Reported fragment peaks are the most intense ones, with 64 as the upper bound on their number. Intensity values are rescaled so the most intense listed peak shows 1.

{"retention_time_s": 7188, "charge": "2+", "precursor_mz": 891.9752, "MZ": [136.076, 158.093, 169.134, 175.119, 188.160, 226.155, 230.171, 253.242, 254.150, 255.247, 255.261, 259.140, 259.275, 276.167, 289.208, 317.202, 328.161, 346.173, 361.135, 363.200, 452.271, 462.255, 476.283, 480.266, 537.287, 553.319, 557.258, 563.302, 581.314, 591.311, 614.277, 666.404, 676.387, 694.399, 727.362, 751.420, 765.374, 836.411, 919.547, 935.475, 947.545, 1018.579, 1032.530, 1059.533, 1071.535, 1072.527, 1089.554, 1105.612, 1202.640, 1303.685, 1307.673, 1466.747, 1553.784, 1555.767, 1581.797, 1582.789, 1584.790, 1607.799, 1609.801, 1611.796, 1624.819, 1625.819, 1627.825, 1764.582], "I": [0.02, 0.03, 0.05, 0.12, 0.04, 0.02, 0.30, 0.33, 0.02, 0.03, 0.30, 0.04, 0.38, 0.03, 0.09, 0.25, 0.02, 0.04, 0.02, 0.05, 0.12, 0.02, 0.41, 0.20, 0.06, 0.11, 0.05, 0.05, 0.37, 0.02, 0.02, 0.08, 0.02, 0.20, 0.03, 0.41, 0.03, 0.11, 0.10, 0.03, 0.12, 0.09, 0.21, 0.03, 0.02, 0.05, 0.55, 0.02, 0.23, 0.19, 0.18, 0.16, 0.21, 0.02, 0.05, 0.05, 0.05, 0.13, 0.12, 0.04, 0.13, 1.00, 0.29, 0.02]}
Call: [TMT6plex]-SYTLGPVASSDLSTR (99%)
Modifications: a TMT 6/10/11-plex tag on the N-terminus | Intensity explained: 60% | Bond coverage: 14 of 14 | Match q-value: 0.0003 | Protein's organism: Mytilus galloprovincialis | Measured neutral mass: 1781.936 Da | Stretches of unproven order: none
Fragment matches:
136.076 immonium Y
158.093 y1-NH3
175.119 y1
230.171 tag ion
254.150 internal-GPV
259.140 y2-NH3
276.167 y2
289.208 a1
317.202 b1
346.173 y3-NH3
361.135 internal-ASSD
363.200 y3
452.271 a2
462.255 b2-H2O
476.283 y4
480.266 b2
553.319 a3
557.258 internal-PVASSD
563.302 b3-H2O
581.314 b3
591.311 y5
666.404 a4
676.387 b4-H2O
694.399 b4
751.420 b5
765.374 y7
836.411 y8
919.547 a7
935.475 y9
947.545 b7
1018.579 b8
1032.530 y10
1071.535 y11-H2O
1072.527 y11-NH3
1089.554 y11
1105.612 b9
1202.640 y12
1303.685 y13
1307.673 b11
1466.747 y14

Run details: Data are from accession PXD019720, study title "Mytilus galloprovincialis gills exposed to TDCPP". Species: Mytilus galloprovincialis. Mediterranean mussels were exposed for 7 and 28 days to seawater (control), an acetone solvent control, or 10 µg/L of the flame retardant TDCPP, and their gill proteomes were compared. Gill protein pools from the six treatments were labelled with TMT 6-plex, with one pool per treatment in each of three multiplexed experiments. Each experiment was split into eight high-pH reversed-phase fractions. The proteins had been digested by trypsin. Acquired on LTQ Orbitrap Elite.